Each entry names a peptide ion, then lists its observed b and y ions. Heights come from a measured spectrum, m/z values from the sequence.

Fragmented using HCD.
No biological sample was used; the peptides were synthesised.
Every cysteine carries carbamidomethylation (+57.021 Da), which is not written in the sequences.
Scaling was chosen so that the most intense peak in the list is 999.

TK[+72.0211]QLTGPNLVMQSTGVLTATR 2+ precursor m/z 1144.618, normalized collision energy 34
175.119/738 (y1), 276.167/120 (y2), 302.171/891 (b2), 430.230/838 (b3), 448.251/210 (y4),
543.314/184 (b4), 561.336/256 (y5), 628.339/255 (b11++), 717.425/164 (y7), 818.473/147 (y8),
905.505/410 (y9), 1033.564/364 (y10), 1164.604/835 (y11), 1263.673/483 (y12), 1376.757/173 (y13),
1490.800/178 (y14), 1587.852/749 (y15), 1644.874/999 (y16), 1745.921/718 (y17), 1859.005/195 (y18)

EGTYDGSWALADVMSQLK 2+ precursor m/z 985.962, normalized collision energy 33
147.113/315 (y1), 187.071/201 (b2), 260.197/374 (y2), 288.119/308 (b3), 388.255/151 (y3),
475.287/827 (y4), 606.328/629 (y5), 705.396/584 (y6), 820.423/540 (y7), 891.460/920 (y8),
1004.544/803 (y9), 1075.582/999 (y10), 1261.661/533 (y11), 1348.693/210 (y12), 1405.714/363 (y13),
1520.741/265 (y14), 1683.805/52 (y15)

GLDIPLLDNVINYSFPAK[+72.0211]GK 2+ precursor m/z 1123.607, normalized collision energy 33
147.113/60 (y1), 171.113/268 (b2), 204.134/108 (y2), 286.140/639 (b3), 399.224/77 (b4),
404.250/218 (y3), 475.287/56 (y4), 496.277/67 (b5), 572.340/999 (y5), 609.361/113 (b6),
719.409/246 (y6), 806.441/270 (y7), 924.499/52 (y16++), 969.504/167 (y8), 1083.547/258 (y9),
1196.631/324 (y10), 1409.742/120 (y12), 1524.769/124 (y13), 1637.853/84 (y14), 1750.937/41 (y15),
1847.990/91 (y16)